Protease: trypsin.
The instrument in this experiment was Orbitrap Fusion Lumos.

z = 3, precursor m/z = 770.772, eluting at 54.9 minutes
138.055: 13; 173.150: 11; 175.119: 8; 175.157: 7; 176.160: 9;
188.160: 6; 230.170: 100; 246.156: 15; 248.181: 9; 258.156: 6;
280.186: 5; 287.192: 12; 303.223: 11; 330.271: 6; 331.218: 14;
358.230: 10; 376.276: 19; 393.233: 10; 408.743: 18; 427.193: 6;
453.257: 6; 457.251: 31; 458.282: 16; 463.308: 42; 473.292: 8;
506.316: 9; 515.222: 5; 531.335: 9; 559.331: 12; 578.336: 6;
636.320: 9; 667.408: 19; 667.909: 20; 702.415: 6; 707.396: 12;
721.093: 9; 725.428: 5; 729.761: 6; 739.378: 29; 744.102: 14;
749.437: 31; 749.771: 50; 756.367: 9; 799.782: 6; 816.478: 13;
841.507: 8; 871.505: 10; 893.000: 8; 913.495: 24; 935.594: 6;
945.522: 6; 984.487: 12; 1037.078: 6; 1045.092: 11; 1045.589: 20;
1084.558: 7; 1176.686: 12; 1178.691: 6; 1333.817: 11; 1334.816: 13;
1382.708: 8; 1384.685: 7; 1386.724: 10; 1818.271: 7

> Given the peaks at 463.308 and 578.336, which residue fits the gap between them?
They sit 115.028 apart, and that matches aspartate (D) (residue mass 115.027).

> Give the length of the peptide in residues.
Number of residues: 14.

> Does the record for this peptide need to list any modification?
Yes, modified as follows: a TMT 6/10/11-plex tag on the N-terminus, oxidation on M4, a TMT 6/10/11-plex tag on K11 and a TMT 6/10/11-plex tag on K14.

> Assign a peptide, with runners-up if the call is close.
[TMT6plex]-TVEM[Oxidation]RDGEVIK[TMT6plex]DSK[TMT6plex] (secure)

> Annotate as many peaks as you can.
230.17: cleaved tag | 303.22: a1 | 331.22: b1 | 376.28: y1 | 463.31: y2 | 531.34: a3 | 559.33: b3 | 578.34: y3 | 667.41: y8^2 | 667.91: y8^2 M+1 | 749.44: prec-64^3 | 749.77: prec-64^3 M+1 | 913.50: b6-64 | 935.59: y4 | 1333.82: y8 | 1334.82: y8 M+1

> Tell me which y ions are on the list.
y1, y2, y3, y4 and y8.

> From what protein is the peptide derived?
Glial fibrillary acidic protein (Gfap, P03995), residues 409 to 422.